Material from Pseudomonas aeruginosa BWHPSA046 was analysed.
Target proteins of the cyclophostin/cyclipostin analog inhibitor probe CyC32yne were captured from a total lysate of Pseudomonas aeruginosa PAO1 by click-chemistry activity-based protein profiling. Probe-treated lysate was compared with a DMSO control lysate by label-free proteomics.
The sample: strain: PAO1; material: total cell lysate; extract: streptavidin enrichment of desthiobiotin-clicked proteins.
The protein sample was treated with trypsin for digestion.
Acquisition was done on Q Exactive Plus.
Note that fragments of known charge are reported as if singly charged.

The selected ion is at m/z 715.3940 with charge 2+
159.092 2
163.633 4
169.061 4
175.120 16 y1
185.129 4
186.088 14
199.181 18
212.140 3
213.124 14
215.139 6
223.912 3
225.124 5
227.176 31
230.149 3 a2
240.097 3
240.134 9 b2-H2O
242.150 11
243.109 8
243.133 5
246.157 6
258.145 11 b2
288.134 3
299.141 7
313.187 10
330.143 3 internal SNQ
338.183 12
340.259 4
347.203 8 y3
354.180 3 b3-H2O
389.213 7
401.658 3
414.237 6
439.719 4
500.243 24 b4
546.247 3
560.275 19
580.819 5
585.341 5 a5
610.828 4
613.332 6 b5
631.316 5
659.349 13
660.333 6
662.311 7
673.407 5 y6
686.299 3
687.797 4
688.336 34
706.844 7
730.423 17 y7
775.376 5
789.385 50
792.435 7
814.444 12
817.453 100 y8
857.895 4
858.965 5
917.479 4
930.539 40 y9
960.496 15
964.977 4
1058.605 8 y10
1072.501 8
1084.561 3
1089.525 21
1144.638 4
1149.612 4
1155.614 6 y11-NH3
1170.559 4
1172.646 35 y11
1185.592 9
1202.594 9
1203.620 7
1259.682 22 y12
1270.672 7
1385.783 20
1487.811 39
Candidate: [+57.0215]-LSNQISGLNVATR
Estimated confidence: 85%
Intensity explained: 37% | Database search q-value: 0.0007 | Protein match: B-type flagellin (fliC, P72151) | Position in protein: 54-66 | Species: Pseudomonas aeruginosa | Residues whose order the peaks leave open: L8-V10, A11-T12